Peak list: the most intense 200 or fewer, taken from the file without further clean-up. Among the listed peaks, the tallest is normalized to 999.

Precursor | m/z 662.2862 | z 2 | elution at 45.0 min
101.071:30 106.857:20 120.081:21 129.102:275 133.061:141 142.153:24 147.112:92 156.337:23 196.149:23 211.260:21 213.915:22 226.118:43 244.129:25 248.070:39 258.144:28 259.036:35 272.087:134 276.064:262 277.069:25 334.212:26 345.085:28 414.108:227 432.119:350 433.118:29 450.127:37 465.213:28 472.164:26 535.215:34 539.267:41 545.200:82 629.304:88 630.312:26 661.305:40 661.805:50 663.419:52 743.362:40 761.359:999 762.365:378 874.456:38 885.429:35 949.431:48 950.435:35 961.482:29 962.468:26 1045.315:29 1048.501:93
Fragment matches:
147.112 → y1 +K
465.213 → y4 +GTC(+57.02)
761.359 → y8
874.456 → y9 +I
961.482 → y10 +S
1048.501 → y11 +S
276.064 → b2 +DC(+57.02)
450.127 → b4 +SS
129.102 → y1-H2O
743.362 → y8-H2O
345.085 → b3-H2O
432.119 → b4-H2O
545.200 → b5-H2O
248.070 → a2
226.118 → int PGA
277.069 → b2 isotope
433.118 → b4-H2O isotope
762.365 → y8 isotope
Interpretation: DC(+57.02)SSIPGAAGTC(+57.02)K
Confidence in the match: secure
Alternative assignments: none in contention
Modified residues: carbamidomethylation on C2 and carbamidomethylation on C12 | Elemental formula: C51H86N16O21S2 | Monoisotopic mass: 1322.5595 Da | Precursor mass error: -1.2 ppm | Matched intensity: 68% | Bond coverage: 6 of 12 | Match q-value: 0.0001 | Stretches of unproven order: D1-C2, P6-A9, G10-C12

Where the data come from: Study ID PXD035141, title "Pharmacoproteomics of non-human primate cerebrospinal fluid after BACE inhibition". The sample material stems from Macaca mulatta. Conditions of this sample: material: cerebrospinal fluid. Proteins were subjected to digestion with trypsin. MS instrument: Q Exactive | fragmentation: HCD.